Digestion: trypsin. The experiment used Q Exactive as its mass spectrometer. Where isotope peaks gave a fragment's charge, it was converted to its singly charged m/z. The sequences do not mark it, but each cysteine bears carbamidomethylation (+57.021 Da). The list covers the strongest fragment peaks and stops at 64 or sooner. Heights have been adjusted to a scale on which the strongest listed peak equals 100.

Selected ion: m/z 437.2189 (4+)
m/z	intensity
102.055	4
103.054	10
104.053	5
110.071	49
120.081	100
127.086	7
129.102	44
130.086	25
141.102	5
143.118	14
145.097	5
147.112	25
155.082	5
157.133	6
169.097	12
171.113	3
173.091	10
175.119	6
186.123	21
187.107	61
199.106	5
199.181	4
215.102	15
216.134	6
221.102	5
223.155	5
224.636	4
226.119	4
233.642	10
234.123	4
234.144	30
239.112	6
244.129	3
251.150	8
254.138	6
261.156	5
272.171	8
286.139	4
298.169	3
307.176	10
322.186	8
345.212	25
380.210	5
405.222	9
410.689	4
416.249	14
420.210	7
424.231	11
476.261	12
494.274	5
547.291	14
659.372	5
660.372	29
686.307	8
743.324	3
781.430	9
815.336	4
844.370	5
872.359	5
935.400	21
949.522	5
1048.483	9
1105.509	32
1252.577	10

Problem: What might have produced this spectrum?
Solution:
1) ALHTAFGLDREDGESK | 99%

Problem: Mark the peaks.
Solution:
- E immonium, 102.06
- H immonium, 110.07
- F immonium, 120.08
- y1-18, 129.10
- y1-17, 130.09
- internal GL-28, 143.12
- y1, 147.11
- a2, 157.13
- internal GL, 171.11
- y3-18^2, 173.09
- y2-18, 216.13
- internal HT-18, 221.10
- internal LH-28, 223.16
- y2, 234.14
- internal HT, 239.11
- internal LH, 251.15
- internal GLD, 286.14
- b3, 322.19
- b4-18, 405.22
- y7^2, 410.69
- y4, 420.21
- b5-18, 476.26
- b5, 494.27
- y8, 935.40
- y9, 1048.48
- y10, 1105.51
- y11, 1252.58

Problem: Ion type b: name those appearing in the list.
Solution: b3 and b5.

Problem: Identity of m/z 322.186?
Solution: What appears at m/z 322.186 is b3, namely the first 3 residues (ALH), charge 1+.

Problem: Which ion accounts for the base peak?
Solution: That peak, m/z 120.081, is F immonium: the immonium ion of phenylalanine.

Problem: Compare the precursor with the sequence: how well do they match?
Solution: The error is +4.8 ppm relative to the theoretical m/z of 437.2168.